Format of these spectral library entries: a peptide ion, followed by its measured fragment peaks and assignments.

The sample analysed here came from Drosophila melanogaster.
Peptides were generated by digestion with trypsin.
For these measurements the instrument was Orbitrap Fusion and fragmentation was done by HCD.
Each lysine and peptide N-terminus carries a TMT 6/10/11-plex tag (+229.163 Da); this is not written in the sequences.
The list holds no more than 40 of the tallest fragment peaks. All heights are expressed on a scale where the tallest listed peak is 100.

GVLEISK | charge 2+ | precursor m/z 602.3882
120.081 5
175.119 17
176.159 6
188.159 7
230.170 96 whole tag
248.180 19
287.191 23 b1
288.202 12
315.258 9
343.253 17
358.264 25 a2
376.275 39 y1
386.259 39 b2
400.275 6
447.312 5
463.307 34 y2
471.348 7 a3
473.327 8
495.303 14
495.805 26
499.343 32 b3
513.359 6
574.377 6
576.391 20 y3
593.383 7 precursor-H2O++
600.391 15 a4
628.385 100 b4
646.351 5
702.405 9
705.433 16 y4
713.474 11 a5
741.470 44 b5
818.517 22 y5
828.502 20 b6
846.512 14
974.607 15
1028.628 6
1045.643 75
1046.646 98
1048.653 74
P(correct): 99%

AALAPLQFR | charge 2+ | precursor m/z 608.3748
120.081 17 immonium F
158.092 13 y1-NH3
175.119 40 y1
188.160 9
221.092 10
230.170 100 whole tag
248.180 16
273.212 22 a1
301.207 28 b1
305.160 10 y2-NH3
339.202 18 int(PLQ)
345.197 10
372.244 33 b2
376.275 37
447.312 12
457.333 8 a3
485.328 45 b3
535.292 15
555.333 14
556.365 97 b4
592.806 8
606.308 30
641.332 33
643.355 18 y5-NH3
660.382 23 y5
677.345 21
731.419 20 y6
748.381 10
766.501 24 b6
784.403 17
844.503 16 y7
867.440 14
885.452 13
892.435 18
894.559 11 b7
915.541 27 y8
986.578 21
1057.616 45
1058.615 80
1060.624 50
P(correct): 99%